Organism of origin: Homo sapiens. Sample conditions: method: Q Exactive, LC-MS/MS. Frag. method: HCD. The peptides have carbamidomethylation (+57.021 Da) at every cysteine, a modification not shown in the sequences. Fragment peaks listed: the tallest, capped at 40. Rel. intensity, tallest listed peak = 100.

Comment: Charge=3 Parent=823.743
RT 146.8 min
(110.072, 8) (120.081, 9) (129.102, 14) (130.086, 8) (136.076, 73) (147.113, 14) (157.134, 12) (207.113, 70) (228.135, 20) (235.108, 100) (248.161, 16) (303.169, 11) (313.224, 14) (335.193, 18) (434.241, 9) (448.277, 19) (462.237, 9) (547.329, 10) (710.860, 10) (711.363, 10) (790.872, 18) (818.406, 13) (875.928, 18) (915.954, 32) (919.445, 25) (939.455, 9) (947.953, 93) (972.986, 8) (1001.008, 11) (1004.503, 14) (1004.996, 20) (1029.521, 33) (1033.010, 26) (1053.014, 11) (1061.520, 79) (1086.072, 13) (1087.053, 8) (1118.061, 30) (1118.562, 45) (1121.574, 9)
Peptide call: YALGGLGSGICPNRETLM(ox)DLSTK (almost certain)
Molecular formula: C104H173N29O36S2 | Protein: Carbamoyl-phosphate synthase [ammonia], mitochondrial (CPS1, P31327) | Position in protein: 590-612 | Protein's organism: Homo sapiens | Precursor neutral mass: 2468.207 Da | Stretches of unproven order: Y1-A2, G9-I10, P12-D19
Marked peaks:
129.10	y1-H2O
130.09	y1-NH3
136.08	Y immonium
147.11	y1
207.11	a2
228.14	LGG internal
235.11	b2
248.16	y2
335.19	y3
434.24	a5
448.28	y4
462.24	b5
710.86	y12++
711.36	y12++ isotope
790.87	y13++
875.93	y15++
915.95	y17-CH4SO++
919.45	y16++
947.95	y17++
1001.01	y19-CH4SO++
1004.50	y18++
1005.00	y18++ isotope
1029.52	y20-CH4SO++
1033.01	y19++
1053.01	y20-NH3++
1061.52	y20++
1118.06	y21++
1118.56	y21++ isotope